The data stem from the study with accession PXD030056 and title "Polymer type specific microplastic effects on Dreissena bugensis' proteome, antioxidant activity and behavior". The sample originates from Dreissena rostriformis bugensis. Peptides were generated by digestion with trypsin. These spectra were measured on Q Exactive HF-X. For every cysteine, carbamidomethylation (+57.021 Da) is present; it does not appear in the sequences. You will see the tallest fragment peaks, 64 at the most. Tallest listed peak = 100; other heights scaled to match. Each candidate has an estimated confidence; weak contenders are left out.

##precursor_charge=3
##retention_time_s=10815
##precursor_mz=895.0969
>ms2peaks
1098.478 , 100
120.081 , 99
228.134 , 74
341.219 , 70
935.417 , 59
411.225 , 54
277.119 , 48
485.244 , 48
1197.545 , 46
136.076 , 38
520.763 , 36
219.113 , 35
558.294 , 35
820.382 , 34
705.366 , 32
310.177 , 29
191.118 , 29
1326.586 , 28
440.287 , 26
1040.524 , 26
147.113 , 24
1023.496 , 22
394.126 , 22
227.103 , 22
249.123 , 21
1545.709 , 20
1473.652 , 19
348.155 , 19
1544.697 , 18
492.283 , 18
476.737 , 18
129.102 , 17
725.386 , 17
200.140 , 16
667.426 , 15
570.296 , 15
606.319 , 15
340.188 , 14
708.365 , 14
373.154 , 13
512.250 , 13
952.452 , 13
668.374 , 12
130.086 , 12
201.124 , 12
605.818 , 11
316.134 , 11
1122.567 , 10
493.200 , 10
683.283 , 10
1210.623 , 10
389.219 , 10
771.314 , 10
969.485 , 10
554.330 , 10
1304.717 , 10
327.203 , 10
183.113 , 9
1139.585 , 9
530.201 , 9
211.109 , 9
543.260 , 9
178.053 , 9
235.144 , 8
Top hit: none found
Precursor neutral mass: 2682.269 Da